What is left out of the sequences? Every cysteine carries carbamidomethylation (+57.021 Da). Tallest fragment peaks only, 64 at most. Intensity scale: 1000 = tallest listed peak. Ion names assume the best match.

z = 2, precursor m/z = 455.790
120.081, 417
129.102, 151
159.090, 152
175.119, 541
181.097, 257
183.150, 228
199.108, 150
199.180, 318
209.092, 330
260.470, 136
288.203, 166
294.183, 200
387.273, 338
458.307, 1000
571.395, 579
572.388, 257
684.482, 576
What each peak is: [(175.12, "y1"), (199.11, "a2"), (209.09, "b2-H2O"), (288.20, "y2"), (387.27, "y3"), (458.31, "y4"), (571.40, "y5"), (684.48, "y6")]
Interpretation: EPILAVLR, 99%
PTMs: none; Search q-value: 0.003; From protein: DUF938 domain-containing protein (Rmet_3827, Q1LGM9); Organism: Cupriavidus metallidurans; Observed mass: 909.565 Da; Order taken from the database: E1-P2

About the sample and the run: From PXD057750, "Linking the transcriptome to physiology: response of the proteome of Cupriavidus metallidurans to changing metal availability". Derived from Cupriavidus metallidurans CH34. Recorded for this sample: medium: Tris-buffered mineral salt medium with sodium gluconate. Proteolytic enzyme: trypsin. Instrument: Orbitrap Exploris 480, HCD.